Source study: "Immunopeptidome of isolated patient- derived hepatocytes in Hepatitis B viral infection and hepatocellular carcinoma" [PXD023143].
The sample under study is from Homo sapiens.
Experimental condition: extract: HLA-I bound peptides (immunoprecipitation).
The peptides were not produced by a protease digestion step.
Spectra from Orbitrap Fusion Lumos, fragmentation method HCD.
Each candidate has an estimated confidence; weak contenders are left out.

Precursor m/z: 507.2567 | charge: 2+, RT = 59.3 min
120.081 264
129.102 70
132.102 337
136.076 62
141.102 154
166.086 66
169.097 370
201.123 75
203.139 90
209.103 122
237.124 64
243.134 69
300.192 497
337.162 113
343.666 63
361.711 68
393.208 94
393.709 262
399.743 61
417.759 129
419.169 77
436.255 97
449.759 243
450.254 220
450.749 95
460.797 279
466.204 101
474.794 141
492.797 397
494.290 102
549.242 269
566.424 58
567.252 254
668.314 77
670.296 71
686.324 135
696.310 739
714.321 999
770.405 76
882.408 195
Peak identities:
132.102	y1
203.139	y2
300.192	y3
209.103	b2
337.162	b3
466.204	b4
567.252	b5
714.321	b6
882.408	b8
549.242	b5-H2O
696.310	b6-H2O
686.324	a6
141.102	int. PA-CO
169.097	int. PA
120.081	imm F
ID: AHQETFPAL - 0.99
PTMs: none
Calculated mass: 1012.4978 Da
Mass error: +1.0 ppm
Explained intensity: 61%
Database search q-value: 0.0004
From protein: Retinoic acid receptor alpha (RARA, P10276)
Position in protein: 194-202
Species: Homo sapiens
Precursor neutral mass: 1012.499 Da
Order taken from the database: A1-H2